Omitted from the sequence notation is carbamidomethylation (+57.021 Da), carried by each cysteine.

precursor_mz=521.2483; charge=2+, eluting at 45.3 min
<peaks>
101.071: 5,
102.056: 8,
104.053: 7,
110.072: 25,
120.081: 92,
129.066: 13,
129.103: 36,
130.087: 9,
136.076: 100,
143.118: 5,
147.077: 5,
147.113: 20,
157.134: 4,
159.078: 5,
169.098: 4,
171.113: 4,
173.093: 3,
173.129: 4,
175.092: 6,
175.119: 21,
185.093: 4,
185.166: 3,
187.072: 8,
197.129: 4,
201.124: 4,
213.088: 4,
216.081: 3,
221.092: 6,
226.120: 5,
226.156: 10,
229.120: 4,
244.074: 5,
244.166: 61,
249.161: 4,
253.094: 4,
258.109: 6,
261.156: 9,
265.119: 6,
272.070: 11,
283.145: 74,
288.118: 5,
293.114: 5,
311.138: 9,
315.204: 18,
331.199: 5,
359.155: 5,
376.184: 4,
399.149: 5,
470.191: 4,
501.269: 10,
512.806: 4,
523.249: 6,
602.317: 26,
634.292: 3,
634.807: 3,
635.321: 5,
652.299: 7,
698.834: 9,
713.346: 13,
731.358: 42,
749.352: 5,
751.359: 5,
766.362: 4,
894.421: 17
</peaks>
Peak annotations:
102.056 → immonium E
120.081 → immonium F
129.103 → y1-18
130.087 → y1-17
136.076 → immonium Y
147.113 → y1
159.078 → internal-TG
169.098 → internal-AP
187.072 → internal-GE
226.156 → y2-18
244.166 → y2
258.109 → internal-GEA
265.119 → internal-YE-28
283.145 → a2
288.118 → internal-ETG
293.114 → internal-YE
311.138 → b2
315.204 → y3
359.155 → internal-TGEA
501.269 → y5
602.317 → y6
713.346 → y7-18
731.358 → y7
894.421 → y8
Rank 1: FYETGEAPK 0.99
Modifications: none
Calculated monoisotopic mass: 1040.4815 Da
Precursor mass error: +0.5 ppm
Matched intensity: 71%
Precursor neutral mass: 1040.482 Da
Order taken from the database: G5-E6

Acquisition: Sample origin: Dreissena rostriformis bugensis. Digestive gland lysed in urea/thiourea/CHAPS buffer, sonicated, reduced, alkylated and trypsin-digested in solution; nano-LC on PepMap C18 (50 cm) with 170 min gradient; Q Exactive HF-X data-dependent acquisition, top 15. Experimental condition: material: digestive gland. Enzyme: trypsin. The mass spectrometer was Q Exactive HF-X.